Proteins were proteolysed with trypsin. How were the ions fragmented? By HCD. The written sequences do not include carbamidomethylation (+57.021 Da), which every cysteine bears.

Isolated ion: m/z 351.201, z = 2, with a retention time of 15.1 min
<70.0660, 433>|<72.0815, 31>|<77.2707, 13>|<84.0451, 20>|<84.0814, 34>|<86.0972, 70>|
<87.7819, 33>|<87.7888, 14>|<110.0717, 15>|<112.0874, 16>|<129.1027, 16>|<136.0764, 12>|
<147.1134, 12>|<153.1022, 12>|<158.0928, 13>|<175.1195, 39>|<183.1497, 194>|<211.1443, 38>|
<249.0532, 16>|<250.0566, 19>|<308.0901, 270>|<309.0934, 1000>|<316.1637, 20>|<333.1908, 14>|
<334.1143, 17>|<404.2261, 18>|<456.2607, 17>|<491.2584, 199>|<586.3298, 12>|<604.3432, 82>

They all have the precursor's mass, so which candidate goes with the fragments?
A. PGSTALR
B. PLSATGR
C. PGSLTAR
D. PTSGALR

PLSATGR (B). The matched b and y ions number 2 for A, 6 for B, 2 for C and 2 for D.

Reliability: 0.99
Annotated peaks: 70.07 is immonium P, 86.10 is immonium L/I, 112.09 is immonium R-NH3, 158.09 is y1-NH3, 175.12 is y1, 183.15 is a2, 211.14 is b2, 316.16 is y3-NH3, 333.19 is y3, 404.23 is y4, 491.26 is y5, 586.33 is y6-H2O, 604.34 is y6